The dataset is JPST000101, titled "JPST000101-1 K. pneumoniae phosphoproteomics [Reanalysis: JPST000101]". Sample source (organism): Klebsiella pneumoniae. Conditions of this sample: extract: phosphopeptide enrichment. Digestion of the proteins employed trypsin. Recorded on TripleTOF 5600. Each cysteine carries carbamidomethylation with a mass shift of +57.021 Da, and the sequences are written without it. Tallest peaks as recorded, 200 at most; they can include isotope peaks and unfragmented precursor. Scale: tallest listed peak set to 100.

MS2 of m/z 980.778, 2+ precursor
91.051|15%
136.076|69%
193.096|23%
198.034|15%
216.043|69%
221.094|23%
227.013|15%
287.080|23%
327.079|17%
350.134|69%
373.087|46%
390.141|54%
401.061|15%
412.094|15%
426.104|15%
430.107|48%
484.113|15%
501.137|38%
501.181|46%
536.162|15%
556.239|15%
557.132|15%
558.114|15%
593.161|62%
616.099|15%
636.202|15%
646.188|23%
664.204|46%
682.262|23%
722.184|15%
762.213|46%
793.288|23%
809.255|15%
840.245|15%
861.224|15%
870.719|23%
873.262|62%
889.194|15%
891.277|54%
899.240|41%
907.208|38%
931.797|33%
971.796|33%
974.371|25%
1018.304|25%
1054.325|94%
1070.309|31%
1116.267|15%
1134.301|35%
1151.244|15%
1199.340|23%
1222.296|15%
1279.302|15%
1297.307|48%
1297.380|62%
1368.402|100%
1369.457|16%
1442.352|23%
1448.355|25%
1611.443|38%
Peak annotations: 390.141 y2+ +Y[Phospho]K, 762.213 y4+ +Y[Phospho]E, 1054.325 y6+ +YE, 1368.402 y8+ +AY[Phospho], 1611.443 y9+ +Y[Phospho], 870.719 y10++ +E, 899.240 y11++ +G, 221.094 b2+ +YG, 350.134 b3+ +E, 593.161 b4+ +Y[Phospho], 664.204 b5+ +A, 1070.309 b7+ +Y[Phospho]Y, 1199.340 b8+ +E, 1442.352 b9+ +Y[Phospho], 501.181 y3-H2O+, 873.262 y5-H2O+, 646.188 b5-H2O+, 193.096 a2+, 636.202 a5+, 931.797 prec-H3PO4++, 501.137 GEY[Phospho]A internal, 136.076 Imm-Y, 216.043 Imm-Y(ph)
Interpretation: YGEY[Phospho]AY[Phospho]YEY[Phospho]EY[Phospho]K
Conf.: uncertain
Other contenders: YGEY[Phospho]AYY[Phospho]EY[Phospho]EY[Phospho]K - uncertain
Measured neutral mass: 1959.541 Da